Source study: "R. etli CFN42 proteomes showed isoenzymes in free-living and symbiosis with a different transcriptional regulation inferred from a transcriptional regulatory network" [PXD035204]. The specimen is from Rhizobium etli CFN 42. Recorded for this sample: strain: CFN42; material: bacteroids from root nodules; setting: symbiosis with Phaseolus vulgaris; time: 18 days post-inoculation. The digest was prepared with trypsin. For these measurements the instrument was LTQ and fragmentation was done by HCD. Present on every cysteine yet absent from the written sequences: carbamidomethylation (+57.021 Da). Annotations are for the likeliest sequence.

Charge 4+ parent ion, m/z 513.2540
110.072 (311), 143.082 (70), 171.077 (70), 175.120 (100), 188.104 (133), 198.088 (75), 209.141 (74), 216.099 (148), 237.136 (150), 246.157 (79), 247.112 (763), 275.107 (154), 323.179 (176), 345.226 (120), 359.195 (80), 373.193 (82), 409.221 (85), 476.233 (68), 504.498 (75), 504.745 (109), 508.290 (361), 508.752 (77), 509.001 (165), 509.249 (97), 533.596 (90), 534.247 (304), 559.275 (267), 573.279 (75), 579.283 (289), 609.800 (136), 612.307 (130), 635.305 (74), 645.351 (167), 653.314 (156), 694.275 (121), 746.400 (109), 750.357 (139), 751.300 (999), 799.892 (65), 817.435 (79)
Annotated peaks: 175.120: y1 | 246.157: y2 | 345.226: y3 | 508.290: y4 | 645.351: y5 | 323.179: y5++ | 746.400: y6 | 817.435: y7 | 409.221: y7++ | 559.275: y11++ | 609.800: y12++ | 653.314: y13++ | 750.357: y15++ | 799.892: y16++ | 533.596: y16+++ | 579.283: y17+++ | 612.307: y18+++ | 216.099: b2 | 373.193: b7++ | 198.088: b2-H2O | 188.104: a2 | 508.752: precursor-H2O++++ | 509.001: precursor-NH3++++ | 209.141: int VH-CO | 237.136: int VH | 110.072: Imm-H | 509.249: precursor-NH3++++ isotope
Suggested sequence: NTVHVGHSTGGGEATHYVAR
Reliability: 0.99
Chemical formula: C86H132N30O29 | Precursor error: +4.5 ppm | Intensity explained: 57% | Bonds covered: 14 of 19 | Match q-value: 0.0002 | Source protein: Probable chloride peroxidase protein (RHE_CH02571, Q2K741) | Species: Rhizobium etli | Precursor neutral mass: 2048.987 Da | Residues the ladder does not order: N1-T2, G6-H7, G10-E13